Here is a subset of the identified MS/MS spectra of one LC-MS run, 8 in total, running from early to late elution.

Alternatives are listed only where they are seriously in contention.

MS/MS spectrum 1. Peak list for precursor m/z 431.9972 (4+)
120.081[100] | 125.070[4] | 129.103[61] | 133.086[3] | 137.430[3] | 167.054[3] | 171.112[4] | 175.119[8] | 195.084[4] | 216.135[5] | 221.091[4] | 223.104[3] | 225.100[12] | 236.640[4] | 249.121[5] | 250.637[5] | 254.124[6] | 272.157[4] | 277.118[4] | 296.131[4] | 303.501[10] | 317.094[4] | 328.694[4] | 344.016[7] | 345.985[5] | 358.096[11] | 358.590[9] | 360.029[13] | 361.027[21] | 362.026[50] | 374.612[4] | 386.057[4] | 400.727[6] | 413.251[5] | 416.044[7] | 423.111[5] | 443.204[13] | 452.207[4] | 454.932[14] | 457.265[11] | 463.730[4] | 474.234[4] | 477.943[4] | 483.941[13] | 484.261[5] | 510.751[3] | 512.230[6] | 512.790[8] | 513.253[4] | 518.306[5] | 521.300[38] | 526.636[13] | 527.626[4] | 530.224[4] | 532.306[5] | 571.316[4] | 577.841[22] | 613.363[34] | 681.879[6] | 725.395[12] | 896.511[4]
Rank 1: FKSHALQLNNRQIR (prob. 99%)
Precursor mass error: +0.2 ppm | Measured neutral mass: 1723.960 Da
Fragment ions:
- F immonium, 120.081
- y1, 175.119
- int. KS, 216.135
- int. SH, 225.100
- b4(2+), 250.637
- y6(2+), 400.727
- y11(3+), 454.932
- y7(2+), 457.265
- y12(3+), 483.941
- y8-NH3(2+), 512.790
- int. NNRQ, 513.253
- y8(2+), 521.300
- y13(3+), 526.636
- y9(2+), 577.841
- y10(2+), 613.363
- y11(2+), 681.879
- y12(2+), 725.395
- y7-NH3, 896.511

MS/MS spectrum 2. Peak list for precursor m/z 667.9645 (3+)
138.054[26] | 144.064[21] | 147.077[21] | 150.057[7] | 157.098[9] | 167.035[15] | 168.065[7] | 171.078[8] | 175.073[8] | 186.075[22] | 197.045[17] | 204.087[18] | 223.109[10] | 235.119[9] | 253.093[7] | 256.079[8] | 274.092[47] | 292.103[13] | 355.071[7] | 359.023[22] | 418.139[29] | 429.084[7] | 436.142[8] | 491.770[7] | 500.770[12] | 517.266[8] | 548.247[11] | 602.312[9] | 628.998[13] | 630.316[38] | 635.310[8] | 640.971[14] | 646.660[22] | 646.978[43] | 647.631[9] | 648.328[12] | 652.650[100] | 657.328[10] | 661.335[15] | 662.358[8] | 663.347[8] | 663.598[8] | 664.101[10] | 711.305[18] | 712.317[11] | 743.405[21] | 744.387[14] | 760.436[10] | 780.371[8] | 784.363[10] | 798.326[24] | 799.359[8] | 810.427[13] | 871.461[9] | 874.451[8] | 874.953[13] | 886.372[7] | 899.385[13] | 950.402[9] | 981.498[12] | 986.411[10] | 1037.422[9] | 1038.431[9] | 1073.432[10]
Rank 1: SSYSKQFTSSTSYNRGDS (prob. 90%)
Precursor mass error: +0.2 ppm | Measured neutral mass: 2000.872 Da
Fragment ions:
- a2, 147.077
- b2, 175.073
- y5, 548.247
- y6, 711.305
- y14-H2O(2+), 780.371
- y7, 798.326
- y8, 899.385
- y9, 986.411
- y10, 1073.432

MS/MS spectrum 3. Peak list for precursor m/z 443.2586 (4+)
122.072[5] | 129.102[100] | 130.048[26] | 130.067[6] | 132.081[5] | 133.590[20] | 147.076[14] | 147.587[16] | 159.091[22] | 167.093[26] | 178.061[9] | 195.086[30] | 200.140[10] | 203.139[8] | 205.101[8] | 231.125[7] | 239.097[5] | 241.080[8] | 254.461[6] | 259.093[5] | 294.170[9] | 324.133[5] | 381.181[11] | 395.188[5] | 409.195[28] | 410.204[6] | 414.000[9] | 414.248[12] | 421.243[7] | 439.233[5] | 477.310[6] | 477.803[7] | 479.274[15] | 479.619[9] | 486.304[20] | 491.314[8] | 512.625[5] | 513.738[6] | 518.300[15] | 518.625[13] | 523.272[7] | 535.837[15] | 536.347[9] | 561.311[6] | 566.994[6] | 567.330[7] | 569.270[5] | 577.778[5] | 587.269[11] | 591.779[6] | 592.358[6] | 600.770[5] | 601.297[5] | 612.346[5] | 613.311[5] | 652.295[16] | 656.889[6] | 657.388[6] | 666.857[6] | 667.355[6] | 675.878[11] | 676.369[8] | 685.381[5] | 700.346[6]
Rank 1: AKEEELVKVREKQLA (prob. 90%)
Precursor mass error: +0.3 ppm | Measured neutral mass: 1769.005 Da
Fragment ions:
- b2, 200.140
- y2, 203.139
- y8(2+), 486.304
- y9(2+), 535.837
- y14(3+), 566.994
- y14(3+) 13C, 567.330
- b5, 587.269
- y11(2+), 656.889
- y11(2+) 13C, 657.388
- b6, 700.346

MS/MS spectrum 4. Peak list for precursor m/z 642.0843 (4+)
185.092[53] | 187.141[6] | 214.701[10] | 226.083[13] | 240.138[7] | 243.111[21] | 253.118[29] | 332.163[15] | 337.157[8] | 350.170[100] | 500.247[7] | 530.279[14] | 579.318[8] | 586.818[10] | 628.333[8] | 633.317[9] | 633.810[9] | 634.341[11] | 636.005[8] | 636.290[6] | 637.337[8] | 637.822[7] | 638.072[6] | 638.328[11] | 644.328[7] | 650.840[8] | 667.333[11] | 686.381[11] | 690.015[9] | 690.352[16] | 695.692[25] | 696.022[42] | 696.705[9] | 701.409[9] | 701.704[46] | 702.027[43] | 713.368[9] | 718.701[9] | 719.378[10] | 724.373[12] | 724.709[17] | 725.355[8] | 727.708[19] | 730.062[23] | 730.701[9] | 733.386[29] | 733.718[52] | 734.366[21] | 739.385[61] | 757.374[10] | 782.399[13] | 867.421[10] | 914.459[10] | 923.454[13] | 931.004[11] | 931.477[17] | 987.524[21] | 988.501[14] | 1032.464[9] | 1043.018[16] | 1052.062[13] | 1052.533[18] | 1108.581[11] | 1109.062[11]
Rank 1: NQKESSKEKIQKSKGDDATLPSF (prob. 90%)
Precursor mass error: -0.0 ppm | Measured neutral mass: 2564.308 Da
Fragment ions:
- b2-NH3, 226.083
- b2, 243.111
- y2, 253.118
- y3-H2O, 332.163
- y3, 350.170
- b4, 500.247
- b9(2+), 530.279
- b10(2+), 586.818
- y12(2+), 633.317
- p-NH3(4+), 637.822
- p-NH3(4+) 13C, 638.072
- p-NH3(4+) 13C2, 638.328
- b17(3+), 644.328
- b11(2+), 650.840
- b19(3+), 701.704
- b20(3+), 739.385
- b19-H2O(2+), 1043.018
- b20(2+), 1108.581

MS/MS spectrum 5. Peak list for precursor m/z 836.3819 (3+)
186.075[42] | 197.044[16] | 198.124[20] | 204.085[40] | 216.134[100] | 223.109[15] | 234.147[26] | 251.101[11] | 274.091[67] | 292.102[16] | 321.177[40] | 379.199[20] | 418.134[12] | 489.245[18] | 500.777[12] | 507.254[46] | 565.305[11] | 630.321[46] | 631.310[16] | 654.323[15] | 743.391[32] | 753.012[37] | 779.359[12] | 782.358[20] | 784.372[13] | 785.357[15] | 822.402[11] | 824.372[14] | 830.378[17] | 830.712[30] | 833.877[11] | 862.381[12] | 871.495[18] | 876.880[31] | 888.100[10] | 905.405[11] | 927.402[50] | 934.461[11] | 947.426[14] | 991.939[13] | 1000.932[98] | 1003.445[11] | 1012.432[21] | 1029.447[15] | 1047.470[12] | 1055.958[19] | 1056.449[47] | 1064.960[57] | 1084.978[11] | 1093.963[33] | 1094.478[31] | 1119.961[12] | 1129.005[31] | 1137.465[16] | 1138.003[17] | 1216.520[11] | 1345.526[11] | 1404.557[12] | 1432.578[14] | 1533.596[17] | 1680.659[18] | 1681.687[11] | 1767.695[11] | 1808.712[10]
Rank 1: YSKQFTSSTSYNRGDSTFESKS (prob. 90%)
Precursor mass error: -0.4 ppm | Measured neutral mass: 2506.124 Da
Fragment ions:
- y2-H2O, 216.134
- a2, 223.109
- y2, 234.147
- b2, 251.101
- y3, 321.177
- b3, 379.199
- b4-H2O, 489.245
- b4, 507.254
- b5, 654.323
- y20(3+), 753.012
- y7, 785.357
- y15-H2O(2+), 824.372
- p-H2O(3+), 830.378
- p-NH3(3+), 830.712
- y16(2+), 876.880
- b16(2+), 905.405
- y17(2+), 927.402
- b17-NH3(2+), 947.426
- y18-H2O(2+), 991.939
- y18(2+), 1000.932
- b18(2+), 1029.447
- y19-H2O(2+), 1055.958
- y19-NH3(2+), 1056.449
- y19(2+), 1064.960
- b19-H2O(2+), 1084.978
- b19(2+), 1093.963
- y20(2+), 1129.005

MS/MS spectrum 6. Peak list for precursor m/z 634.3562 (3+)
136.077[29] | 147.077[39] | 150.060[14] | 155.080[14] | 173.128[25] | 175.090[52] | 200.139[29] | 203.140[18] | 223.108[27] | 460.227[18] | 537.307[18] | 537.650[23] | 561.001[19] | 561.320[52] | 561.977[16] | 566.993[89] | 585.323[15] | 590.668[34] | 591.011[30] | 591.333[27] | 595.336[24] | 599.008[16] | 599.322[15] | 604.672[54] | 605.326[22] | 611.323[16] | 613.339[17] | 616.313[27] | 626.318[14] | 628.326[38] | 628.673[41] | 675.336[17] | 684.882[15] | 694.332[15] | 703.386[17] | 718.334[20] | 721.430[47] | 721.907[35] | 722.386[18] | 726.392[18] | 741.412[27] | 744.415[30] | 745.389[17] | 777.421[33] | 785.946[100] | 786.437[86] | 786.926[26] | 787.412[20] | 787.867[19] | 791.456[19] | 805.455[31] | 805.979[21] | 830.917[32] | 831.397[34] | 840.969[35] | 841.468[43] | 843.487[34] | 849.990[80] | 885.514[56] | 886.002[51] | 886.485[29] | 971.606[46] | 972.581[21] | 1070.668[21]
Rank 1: MAKEEELVKVREKQLA (prob. 90%)
Precursor mass error: +0.8 ppm | Measured neutral mass: 1900.047 Da
Fragment ions:
- a2, 175.090
- y2, 203.140
- b4, 460.227
- p-NH3(3+), 628.673
- y12(2+), 721.430
- b13-NH3(2+), 777.421
- b13(2+), 785.946
- b7, 831.397
- b14-H2O(2+), 840.969
- y14-NH3(2+), 841.468
- y14(2+), 849.990
- y15(2+), 885.514
- y8, 971.606
- y9, 1070.668

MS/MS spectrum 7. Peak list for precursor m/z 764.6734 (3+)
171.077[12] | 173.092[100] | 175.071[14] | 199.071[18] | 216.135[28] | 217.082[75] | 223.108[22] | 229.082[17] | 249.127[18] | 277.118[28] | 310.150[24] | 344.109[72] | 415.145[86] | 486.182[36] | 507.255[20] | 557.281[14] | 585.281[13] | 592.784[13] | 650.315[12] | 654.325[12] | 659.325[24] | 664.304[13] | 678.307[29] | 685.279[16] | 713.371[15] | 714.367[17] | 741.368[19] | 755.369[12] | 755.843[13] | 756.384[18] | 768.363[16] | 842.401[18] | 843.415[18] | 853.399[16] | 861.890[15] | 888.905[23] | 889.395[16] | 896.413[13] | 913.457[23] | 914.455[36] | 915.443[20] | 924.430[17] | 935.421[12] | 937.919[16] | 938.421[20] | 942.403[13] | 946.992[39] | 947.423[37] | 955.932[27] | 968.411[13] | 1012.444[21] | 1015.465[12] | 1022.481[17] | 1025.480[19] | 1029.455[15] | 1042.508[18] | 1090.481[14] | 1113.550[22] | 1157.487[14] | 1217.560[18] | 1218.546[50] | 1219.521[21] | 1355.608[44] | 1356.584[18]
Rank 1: YSKQFTSSTSYNRGDSTFES (prob. 90%)
Precursor mass error: +0.2 ppm | Measured neutral mass: 2290.998 Da
Fragment ions:
- y2-H2O, 217.082
- a2, 223.108
- b4, 507.255
- b5, 654.325
- y6, 685.279
- b6, 755.369
- b7, 842.401
- b15(2+), 861.890
- b16-H2O(2+), 896.413
- b17-NH3(2+), 947.423
- b17(2+), 955.932
- y9, 1012.444
- b18(2+), 1029.455
- y10-H2O, 1157.487

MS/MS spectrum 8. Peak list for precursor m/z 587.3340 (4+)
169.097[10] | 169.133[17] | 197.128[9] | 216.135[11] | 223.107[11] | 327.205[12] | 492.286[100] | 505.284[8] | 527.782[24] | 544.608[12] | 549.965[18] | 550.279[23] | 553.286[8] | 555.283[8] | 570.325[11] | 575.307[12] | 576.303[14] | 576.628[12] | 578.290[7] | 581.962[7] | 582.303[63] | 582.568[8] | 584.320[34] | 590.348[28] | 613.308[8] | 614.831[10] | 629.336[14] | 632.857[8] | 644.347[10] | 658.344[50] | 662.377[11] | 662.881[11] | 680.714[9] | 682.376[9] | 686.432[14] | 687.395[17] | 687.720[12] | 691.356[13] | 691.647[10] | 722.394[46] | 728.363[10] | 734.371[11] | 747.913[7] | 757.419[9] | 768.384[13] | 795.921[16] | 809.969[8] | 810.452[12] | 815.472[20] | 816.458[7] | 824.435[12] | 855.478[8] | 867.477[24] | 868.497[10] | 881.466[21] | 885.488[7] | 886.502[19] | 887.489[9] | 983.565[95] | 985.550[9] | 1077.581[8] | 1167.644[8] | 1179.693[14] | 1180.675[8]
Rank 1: SAKPTKPAASDLPVPAEGVRNIK (prob. 90%)
Precursor mass error: +0.1 ppm | Measured neutral mass: 2345.307 Da
Fragment ions:
- int. PA, 169.097
- int. PV-CO, 169.133
- int. PV, 197.128
- int. KPT, 327.205
- y9(2+), 492.286
- b11(2+), 527.782
- b12-H2O(2+), 575.307
- b12(2+), 584.320
- y11(2+), 590.348
- b13(2+), 632.857
- b14(2+), 682.376
- y6, 686.432
- y20(3+), 687.395
- b15-NH3(2+), 722.394
- y14(2+), 747.913
- b16-H2O(2+), 757.419
- y16-NH3(2+), 810.452
- y7, 815.472
- y17(2+), 867.477
- y8-H2O, 868.497
- y8, 886.502
- y9, 983.565
- b12, 1167.644
- y11, 1179.693

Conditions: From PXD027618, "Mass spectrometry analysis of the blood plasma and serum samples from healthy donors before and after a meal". Organism(s): Homo sapiens. Healthy donors gave serum before a meal and 3, 5, 7 and 9 h after a meal to follow how microbiota-derived (non-human) peptides in the bloodstream change over time after food intake. Serum peptidomes were searched against a combined human and human-microbiota protein database. Experimental condition: material: blood serum; clinical group: healthy; extract: endogenous peptides (below 10 kDa ultrafiltrate, C18 desalted). The peptides were analyzed without enzymatic digestion. Spectra were acquired on Q Exactive HF.